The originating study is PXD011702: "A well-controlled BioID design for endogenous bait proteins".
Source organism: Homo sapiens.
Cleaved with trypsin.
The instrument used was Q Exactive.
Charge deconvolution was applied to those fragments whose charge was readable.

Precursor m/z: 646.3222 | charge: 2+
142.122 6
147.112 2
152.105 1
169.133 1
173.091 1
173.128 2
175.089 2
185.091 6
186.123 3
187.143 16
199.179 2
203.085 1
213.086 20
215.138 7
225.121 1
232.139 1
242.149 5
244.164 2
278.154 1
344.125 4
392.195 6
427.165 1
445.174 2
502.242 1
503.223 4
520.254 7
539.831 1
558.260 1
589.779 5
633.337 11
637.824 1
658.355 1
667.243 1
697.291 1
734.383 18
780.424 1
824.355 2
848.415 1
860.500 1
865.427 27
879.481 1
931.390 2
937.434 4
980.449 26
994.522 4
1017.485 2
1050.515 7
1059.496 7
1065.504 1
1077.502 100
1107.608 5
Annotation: y1 = 147.11, int PD-CO = 185.09, a2 = 187.14, int PD = 213.09, b2 = 215.14, int LQ = 242.15, y2 = 278.15, int PDM = 344.13, y3 = 392.20, int TPDM = 445.17, y4-H2O = 502.24, y4-NH3 = 503.22, y4 = 520.25, b5 = 558.26, y10^2 = 589.78, y5 = 633.34, y6 = 734.38, y7 = 865.43, y8 = 980.45, y9-H2O = 1059.50, y9 = 1077.50
Peptide: ITPDMTLQNMK (confidence 99%)
Mods: none | Chemical formula: C54H94N14O18S2 | Precursor error: -1.0 ppm | Intensity explained: 81% | From protein: E3 SUMO-protein ligase RanBP2 (RANBP2, P49792) | Residues: 2386-2396 | Species: Homo sapiens